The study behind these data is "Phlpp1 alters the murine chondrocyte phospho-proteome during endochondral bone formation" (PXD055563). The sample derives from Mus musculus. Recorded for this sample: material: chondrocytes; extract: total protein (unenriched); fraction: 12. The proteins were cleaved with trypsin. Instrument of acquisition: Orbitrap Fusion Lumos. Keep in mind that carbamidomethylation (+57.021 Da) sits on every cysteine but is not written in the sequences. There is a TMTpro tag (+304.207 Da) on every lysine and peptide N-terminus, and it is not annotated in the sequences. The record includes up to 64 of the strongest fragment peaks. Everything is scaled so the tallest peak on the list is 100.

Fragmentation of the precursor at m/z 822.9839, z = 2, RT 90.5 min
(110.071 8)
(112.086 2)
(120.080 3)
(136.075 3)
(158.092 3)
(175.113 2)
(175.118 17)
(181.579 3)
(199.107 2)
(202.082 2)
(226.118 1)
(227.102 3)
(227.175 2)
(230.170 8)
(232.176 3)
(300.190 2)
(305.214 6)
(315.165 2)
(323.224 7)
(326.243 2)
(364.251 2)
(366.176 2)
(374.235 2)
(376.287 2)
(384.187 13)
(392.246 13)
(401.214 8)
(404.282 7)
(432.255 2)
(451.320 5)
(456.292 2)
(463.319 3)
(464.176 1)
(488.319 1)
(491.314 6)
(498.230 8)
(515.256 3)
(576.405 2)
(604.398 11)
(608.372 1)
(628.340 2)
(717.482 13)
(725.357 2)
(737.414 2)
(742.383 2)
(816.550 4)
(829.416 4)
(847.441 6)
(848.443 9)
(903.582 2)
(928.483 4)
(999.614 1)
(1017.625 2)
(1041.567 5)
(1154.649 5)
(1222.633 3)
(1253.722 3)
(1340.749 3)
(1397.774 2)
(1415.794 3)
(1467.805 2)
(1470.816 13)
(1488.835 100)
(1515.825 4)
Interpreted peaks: y1 at 175.118; y3 at 401.214; y4 at 515.256; y5 at 628.340; y6 at 742.383; y7 at 829.416; y8 at 928.483; y9 at 1041.567; y10 at 1154.649; y11 at 1253.722; b1 at 392.246; b2 at 491.314; b3 at 604.398; b4 at 717.482; b5 at 816.550; b6 at 903.582; b7 at 1017.625; y1-NH3 at 158.092; y3-NH3 at 384.187; y4-NH3 at 498.230; y6-NH3 at 725.357; b7-H2O at 999.614; a1 at 364.251; a2 at 463.319; a3 at 576.405; int(LVS) at 300.190; int(SNL) at 315.165; int(VLL) at 326.243; Imm-R-NH3 at 112.086; intact tag at 305.214
First choice: SVLLVSNLNPER
Assignment confidence: almost certain, 99%
PTMs: only the fixed ones; Chemical formula: C66[13C]7H126N18[15N]2O22; Monoisotopic mass: 1643.9531 Da; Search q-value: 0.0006; Termini: one end was not made by the enzyme; Order not fixed by the main ion series: P10-E11